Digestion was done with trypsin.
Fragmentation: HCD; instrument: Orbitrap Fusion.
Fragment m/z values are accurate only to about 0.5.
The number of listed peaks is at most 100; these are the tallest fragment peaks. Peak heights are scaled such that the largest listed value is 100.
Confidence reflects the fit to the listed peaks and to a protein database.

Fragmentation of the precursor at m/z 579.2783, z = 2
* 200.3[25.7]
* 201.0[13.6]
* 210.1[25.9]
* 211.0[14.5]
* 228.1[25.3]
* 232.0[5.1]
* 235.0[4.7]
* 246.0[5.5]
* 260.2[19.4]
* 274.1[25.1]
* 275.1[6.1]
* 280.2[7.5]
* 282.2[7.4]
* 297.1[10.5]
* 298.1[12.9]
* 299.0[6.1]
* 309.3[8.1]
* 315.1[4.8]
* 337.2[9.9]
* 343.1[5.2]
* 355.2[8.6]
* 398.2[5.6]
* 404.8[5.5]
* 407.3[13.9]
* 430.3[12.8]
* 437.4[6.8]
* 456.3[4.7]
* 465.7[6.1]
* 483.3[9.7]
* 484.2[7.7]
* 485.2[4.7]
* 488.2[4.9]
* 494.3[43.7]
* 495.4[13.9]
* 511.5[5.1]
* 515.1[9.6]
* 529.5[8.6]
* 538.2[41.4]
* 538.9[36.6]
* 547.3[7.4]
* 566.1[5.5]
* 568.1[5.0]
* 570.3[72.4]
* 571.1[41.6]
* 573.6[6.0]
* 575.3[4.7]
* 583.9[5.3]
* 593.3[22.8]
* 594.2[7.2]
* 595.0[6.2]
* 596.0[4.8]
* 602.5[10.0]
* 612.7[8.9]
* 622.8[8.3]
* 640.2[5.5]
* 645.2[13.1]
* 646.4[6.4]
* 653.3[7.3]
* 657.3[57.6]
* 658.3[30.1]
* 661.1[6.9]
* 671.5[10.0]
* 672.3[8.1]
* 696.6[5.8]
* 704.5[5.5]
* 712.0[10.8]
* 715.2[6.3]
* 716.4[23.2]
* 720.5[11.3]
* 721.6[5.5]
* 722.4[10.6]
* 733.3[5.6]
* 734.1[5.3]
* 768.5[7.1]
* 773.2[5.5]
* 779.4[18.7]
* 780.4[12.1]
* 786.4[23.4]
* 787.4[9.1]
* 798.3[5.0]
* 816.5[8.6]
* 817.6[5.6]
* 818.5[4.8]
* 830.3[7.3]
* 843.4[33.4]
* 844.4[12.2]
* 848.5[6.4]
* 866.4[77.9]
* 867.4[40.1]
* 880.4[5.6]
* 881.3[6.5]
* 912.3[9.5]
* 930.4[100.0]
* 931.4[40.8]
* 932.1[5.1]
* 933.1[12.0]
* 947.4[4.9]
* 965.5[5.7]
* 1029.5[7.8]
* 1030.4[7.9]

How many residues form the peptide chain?
10 residues long.

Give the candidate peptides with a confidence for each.
#1 QVSGEYSM[Oxidation]IK	0.99

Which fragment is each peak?
260.2 → y2
407.3 → y3
494.3 → y4
657.3 → y5
786.4 → y6
843.4 → y7
930.4 → y8
465.7 → y8++
1029.5 → y9
228.1 → b2
315.1 → b3
210.1 → b2-H2O
297.1 → b3-H2O
298.1 → b3-NH3
355.2 → b4-NH3
483.3 → b5-H2O
733.3 → b7-H2O
880.4 → b8-H2O
881.3 → b8-NH3
570.3 → parent-H2O++
495.4 → y4 isotope
658.3 → y5 isotope
787.4 → y6 isotope
844.4 → y7 isotope
931.4 → y8 isotope

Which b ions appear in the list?
b2 and b3.

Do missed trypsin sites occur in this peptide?
Zero missed sites.

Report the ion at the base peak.
mz=930.4; ion=y8; description=the last 8 residues (SGEYSMIK), charge 1+